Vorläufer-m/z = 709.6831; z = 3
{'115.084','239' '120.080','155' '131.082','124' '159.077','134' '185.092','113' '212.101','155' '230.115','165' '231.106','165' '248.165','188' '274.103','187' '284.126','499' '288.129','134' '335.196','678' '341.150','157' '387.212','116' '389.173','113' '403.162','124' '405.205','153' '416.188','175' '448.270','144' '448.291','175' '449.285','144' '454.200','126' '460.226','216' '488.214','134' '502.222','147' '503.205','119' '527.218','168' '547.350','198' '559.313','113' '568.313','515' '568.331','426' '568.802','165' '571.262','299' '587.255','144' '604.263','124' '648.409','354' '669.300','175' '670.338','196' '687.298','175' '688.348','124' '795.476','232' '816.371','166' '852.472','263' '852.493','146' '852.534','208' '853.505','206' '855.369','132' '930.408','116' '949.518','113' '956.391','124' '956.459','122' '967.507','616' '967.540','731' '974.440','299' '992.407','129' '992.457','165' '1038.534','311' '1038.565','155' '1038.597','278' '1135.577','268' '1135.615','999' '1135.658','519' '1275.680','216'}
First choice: AASADSTTEGTPADGFTVLSTK
ID confidence: very strong
PTMs: none | Elemental formula: C89H143N23O37 | Calculated monoisotopic mass: 2126.0015 Da | Precursor error: +12.2 ppm | Explained intensity: 43% | Bond coverage: 11 of 21 | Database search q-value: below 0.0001 | Protein: Core histone macro-H2A.1 (MACROH2A1, O75367) | Order not shown by the fragments: A1-S3, A4-S6, T8-T11, F16-T17, S20-K22
Peak annotations:
y_3	335.196
y_4	448.270
y_5	547.350
y_7	795.476
y_8	852.472
y_9	967.507
y_10	1038.534
y_11	1135.615
y_11++	568.313
b_3	230.115
b_6	503.205
b_7	604.263
b_11	992.407
y_9-H2O	949.518
y_13-H2O	1275.680
b_3-H2O	212.101
b_8-H2O	687.298
SAD internal	274.103
PAD internal	284.126
PADG internal	341.150
PADGF internal	488.214
immonium F	120.080

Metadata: Sample organism: Homo sapiens. Proteins were subjected to digestion with trypsin. MS/MS acquired on TripleTOF 5600.